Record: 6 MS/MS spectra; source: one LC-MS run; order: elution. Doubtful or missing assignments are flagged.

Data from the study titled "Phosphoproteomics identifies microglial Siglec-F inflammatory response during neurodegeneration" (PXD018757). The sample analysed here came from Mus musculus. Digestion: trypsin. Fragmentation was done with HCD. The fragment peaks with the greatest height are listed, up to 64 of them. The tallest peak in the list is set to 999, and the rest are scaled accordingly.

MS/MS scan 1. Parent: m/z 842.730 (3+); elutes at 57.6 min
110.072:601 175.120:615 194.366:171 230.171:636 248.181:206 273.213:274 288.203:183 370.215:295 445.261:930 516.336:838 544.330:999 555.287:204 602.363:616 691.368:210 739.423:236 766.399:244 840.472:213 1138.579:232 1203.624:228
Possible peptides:
1. (tmt)-QSVMNS(ph)PTATMNN(deam)THSNILR | toss-up, 40%
2. (tmt)-QSVMNS(ph)PTATMNNTHSNILR selected as M+1 | long shot, 20%
3. (tmt)-QSVMN(deam)S(ph)PTATMNNTHSNILR | long shot, 15%
4. (tmt)-QSVMNS(ph)PTATMN(deam)NTHSNILR | long shot, 10%
5. anything else | long shot, 15%
Precursor neutral mass: 2525.168 Da
Labelled peaks for the first candidate:
- 110.072: imm H
- 175.120: y1
- 230.171: tag ion
- 288.203: y2
- 370.215: y6++
- 445.261: b2
- 516.336: a3
- 544.330: b3
- 602.363: y5
- 739.423: y6
- 840.472: y7

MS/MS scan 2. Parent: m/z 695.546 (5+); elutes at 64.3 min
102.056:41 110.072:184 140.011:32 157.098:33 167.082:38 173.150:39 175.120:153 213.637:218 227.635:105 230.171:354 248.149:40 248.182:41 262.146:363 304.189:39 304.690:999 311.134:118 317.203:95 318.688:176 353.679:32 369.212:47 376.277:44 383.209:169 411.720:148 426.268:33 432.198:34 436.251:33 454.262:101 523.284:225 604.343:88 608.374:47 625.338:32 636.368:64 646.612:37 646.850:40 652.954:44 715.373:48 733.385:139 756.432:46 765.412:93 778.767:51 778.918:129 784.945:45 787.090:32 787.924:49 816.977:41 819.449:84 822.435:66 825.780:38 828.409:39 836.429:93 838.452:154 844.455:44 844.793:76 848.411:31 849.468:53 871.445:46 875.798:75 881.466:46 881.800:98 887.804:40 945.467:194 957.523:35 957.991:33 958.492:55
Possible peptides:
1. (tmt)-SHS(ph)LEGPSK(tmt)GSVN(deam)GGK(tmt)AS(ph)PDESQTLR | very likely, 90%
Modifications: a TMT 6/10/11-plex tag on the N-terminus, phosphorylation on S3, a TMT 6/10/11-plex tag on K9, deamidation on N13, a TMT 6/10/11-plex tag on K16 and phosphorylation on S18 | Molecular formula: C131[13C]12H238N37[15N]3O55P2 | Calculated monoisotopic mass: 3472.6845 Da | Precursor neutral mass: 3472.694 Da
Labelled peaks:
- 102.056: imm E
- 110.072: imm H
- 175.120: y1
- 227.635: b2++
- 230.171: tag ion
- 262.146: b3-H3PO4++
- 311.134: b3++
- 317.203: b1
- 318.688: b4-H3PO4++
- 383.209: b5-H3PO4++
- 411.720: b6-H3PO4++
- 426.268: a2
- 432.198: b5++
- 436.251: b2-H2O
- 454.262: b2
- 523.284: b3-H3PO4
- 604.343: y5
- 636.368: b4-H3PO4
- 715.373: y6-H2O
- 733.385: y6
- 765.412: b5-H3PO4
- 778.918: y13-H3PO4++
- 822.435: b6-H3PO4
- 836.429: y14-H3PO4++
- 848.411: y7
- 945.467: y8
- 957.991: y17-H3PO4++
- 958.492: y17-H3PO4++ isotope

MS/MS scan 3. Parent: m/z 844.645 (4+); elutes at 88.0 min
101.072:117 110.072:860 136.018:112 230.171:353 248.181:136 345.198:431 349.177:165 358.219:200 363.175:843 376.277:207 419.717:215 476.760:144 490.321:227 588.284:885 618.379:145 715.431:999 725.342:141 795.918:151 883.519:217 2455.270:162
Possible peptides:
1. (tmt)-N(deam)GADHLLADAY(ph)SGHDGSPEM(ox)QPAPQNK(tmt) | very likely, 90%
Modifications: a TMT 6/10/11-plex tag on the N-terminus, deamidation on N1, phosphorylation on Y11, oxidation on M20 and a TMT 6/10/11-plex tag on K27 | Molecular formula: C134[13C]8H218N37[15N]2O52PS | Calculated monoisotopic mass: 3374.5280 Da | Precursor neutral mass: 3374.551 Da
Labelled peaks:
- 101.072: imm Q
- 110.072: imm H
- 230.171: tag ion
- 345.198: b1
- 358.219: y4++
- 363.175: b5++
- 376.277: y1
- 419.717: b6++
- 490.321: y2
- 588.284: b4
- 618.379: y3
- 715.431: y4
- 725.342: b5
- 883.519: y6

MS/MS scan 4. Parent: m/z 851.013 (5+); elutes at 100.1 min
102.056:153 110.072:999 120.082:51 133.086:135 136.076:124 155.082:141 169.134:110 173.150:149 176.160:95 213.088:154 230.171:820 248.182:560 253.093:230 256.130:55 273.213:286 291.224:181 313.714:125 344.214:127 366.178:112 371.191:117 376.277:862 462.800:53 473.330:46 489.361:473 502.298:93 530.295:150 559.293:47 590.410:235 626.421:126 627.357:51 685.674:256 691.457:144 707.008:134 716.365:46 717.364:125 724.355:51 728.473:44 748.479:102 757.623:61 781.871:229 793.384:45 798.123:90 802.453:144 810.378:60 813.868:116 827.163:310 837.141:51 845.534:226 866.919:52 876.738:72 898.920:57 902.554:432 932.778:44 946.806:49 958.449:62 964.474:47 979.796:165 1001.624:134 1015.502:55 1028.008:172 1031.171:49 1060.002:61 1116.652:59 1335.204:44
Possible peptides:
1. (tmt)-NWPSDEM(ox)PDFPK(tmt)SDDSK(tmt)SS(ph)S(ph)PEPVTHLK(tmt) selected as M+1 | long shot, 10%
2. (tmt)-NWPSDEM(ox)PDFPK(tmt)SDDS(ph)K(tmt)SSS(ph)PEPVTHLK(tmt) selected as M+1 | long shot, 10%
3. (tmt)-NWPSDEM(ox)PDFPK(tmt)S(ph)DDSK(tmt)SSS(ph)PEPVTHLK(tmt) selected as M+1 | long shot, 10%
4. (tmt)-NWPSDEM(ox)PDFPK(tmt)SDDSK(tmt)S(ph)SS(ph)PEPVTHLK(tmt) selected as M+1 | long shot, 10%
5. anything else | toss-up, 60%
Precursor neutral mass: 4250.029 Da (M+1 peak)
Labelled peaks for the first candidate:
- 102.056: imm E
- 110.072: imm H
- 120.082: imm F
- 230.171: tag ion
- 313.714: y3++
- 344.214: b1
- 376.277: y1
- 489.361: y2
- 502.298: a2
- 530.295: b2
- 626.421: y3
- 958.449: b6

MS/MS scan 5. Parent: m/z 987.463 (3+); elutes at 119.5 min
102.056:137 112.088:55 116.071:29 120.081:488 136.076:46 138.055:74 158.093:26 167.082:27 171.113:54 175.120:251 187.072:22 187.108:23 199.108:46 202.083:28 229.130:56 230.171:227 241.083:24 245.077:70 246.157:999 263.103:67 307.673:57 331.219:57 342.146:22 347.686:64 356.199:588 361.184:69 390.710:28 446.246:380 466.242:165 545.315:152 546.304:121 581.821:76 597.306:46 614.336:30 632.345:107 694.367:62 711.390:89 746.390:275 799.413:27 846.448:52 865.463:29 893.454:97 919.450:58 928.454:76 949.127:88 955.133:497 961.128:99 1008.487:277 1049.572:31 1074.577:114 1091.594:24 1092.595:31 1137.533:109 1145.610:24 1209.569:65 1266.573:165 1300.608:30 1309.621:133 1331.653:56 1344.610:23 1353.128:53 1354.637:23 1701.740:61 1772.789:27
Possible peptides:
1. (tmt)-TDVSNFDEEFTGEAPTLS(ph)PPRDAR | very likely, 95%
Modifications: a TMT 6/10/11-plex tag on the N-terminus and phosphorylation on S18 | Molecular formula: C121[13C]4H192N32[15N]O48P | Calculated monoisotopic mass: 2959.3440 Da | Precursor neutral mass: 2959.367 Da
Labelled peaks:
- 102.056: imm E
- 112.088: imm R-NH3
- 120.081: imm F
- 158.093: y1-NH3
- 171.113: int(PT-CO)
- 175.120: y1
- 187.072: int(GE)
- 187.108: int(VS)
- 199.108: int(PT)
- 202.083: int(SN)
- 229.130: y2-NH3
- 230.171: tag ion
- 245.077: int(DE)
- 246.157: y2
- 263.103: int(FD)
- 307.673: y5++
- 331.219: b1
- 347.686: y6-NH3++
- 356.199: y6++
- 361.184: y3
- 390.710: y7-H3PO4++
- 446.246: b2
- 466.242: int(PPRD)
- 545.315: b3
- 546.304: y10-H3PO4++
- 581.821: y11-H3PO4++
- 597.306: y5-NH3
- 614.336: y5
- 632.345: b4
- 694.367: y6-NH3
- 711.390: y6
- 746.390: b5
- 865.463: a6
- 893.454: b6
- 1008.487: b7
- 1091.594: y10-H3PO4
- 1092.595: y10-H3PO4 isotope
- 1137.533: b8
- 1266.573: b9

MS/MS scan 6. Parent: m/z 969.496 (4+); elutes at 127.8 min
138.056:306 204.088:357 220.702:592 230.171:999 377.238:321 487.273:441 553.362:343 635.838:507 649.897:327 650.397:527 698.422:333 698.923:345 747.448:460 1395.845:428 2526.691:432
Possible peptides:
1. (tmt)-FPVREDLS(ph)DVTDEDTGPAQPPPPSK(tmt)LPGAFR selected as M+1 | toss-up, 55%
2. anything else | toss-up, 45%
Precursor neutral mass: 3873.955 Da (M+1 peak)
Labelled peaks:
- 230.171: tag ion
- 377.238: b1
- 487.273: b6++
- 635.838: b9-H3PO4++
- 649.897: y10++
- 650.397: y10++ isotope
- 698.422: y11++
- 698.923: y11++ isotope
- 1395.845: y11